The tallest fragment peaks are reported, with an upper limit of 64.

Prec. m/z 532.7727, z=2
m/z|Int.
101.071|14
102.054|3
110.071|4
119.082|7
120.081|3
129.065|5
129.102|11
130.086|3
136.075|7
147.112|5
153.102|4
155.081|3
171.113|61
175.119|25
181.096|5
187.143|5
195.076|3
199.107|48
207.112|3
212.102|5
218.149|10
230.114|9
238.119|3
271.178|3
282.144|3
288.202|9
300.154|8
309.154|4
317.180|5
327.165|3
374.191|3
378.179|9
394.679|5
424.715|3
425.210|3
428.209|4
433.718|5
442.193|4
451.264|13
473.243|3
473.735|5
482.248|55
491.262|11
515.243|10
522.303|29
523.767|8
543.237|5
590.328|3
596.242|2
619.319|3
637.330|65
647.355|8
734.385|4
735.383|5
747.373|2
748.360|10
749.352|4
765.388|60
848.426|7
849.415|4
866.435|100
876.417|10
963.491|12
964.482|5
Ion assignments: 101.071 Q immonium; 136.075 Y immonium; 171.113 a2; 175.119 y1; 181.096 b2-H2O; 199.107 b2; 212.102 int TQ-H2O; 230.114 int TQ; 271.178 y2-NH3; 282.144 b3-H2O; 288.202 y2; 300.154 b3; 309.154 int PTQ-H2O; 327.165 int PTQ; 374.191 y6-H2O(2+); 424.715 y7-H2O(2+); 425.210 y7-NH3(2+); 428.209 b4; 433.718 y7(2+); 442.193 int PTQD; 451.264 y3; 473.243 y8-H2O(2+); 473.735 y8-NH3(2+); 482.248 y8(2+); 515.243 a5; 522.303 y4; 523.767 precursor-H2O(2+); 543.237 b5; 619.319 y5-H2O; 637.330 y5; 747.373 y6-H2O; 748.360 y6-NH3; 765.388 y6; 848.426 y7-H2O; 849.415 y7-NH3; 866.435 y7; 963.491 y8
Assignment: TPTQDAYIR (confident, 99%)
Modifications: none; Theoretical neutral mass: 1063.5298 Da; Backbone bonds with an ion: 8 of 8
Apparently also in the isolation window: GANDHTYTSGVIC[+57.0215]AK, 3+, precursor 531.92. Ions: 129.065 b2; 147.112 y1; 218.149 y2; 378.179 y3; 491.262 y4; 590.328 y5; 596.242 b6; 647.355 y6; 734.385 y7

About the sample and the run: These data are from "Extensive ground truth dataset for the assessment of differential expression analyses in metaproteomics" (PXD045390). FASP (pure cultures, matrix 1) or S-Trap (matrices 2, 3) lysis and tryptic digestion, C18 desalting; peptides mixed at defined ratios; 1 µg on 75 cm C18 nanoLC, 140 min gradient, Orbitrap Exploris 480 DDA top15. The protease here was trypsin. The peptide ions were fragmented by HCD; the mass spectrometer was Orbitrap Exploris 480.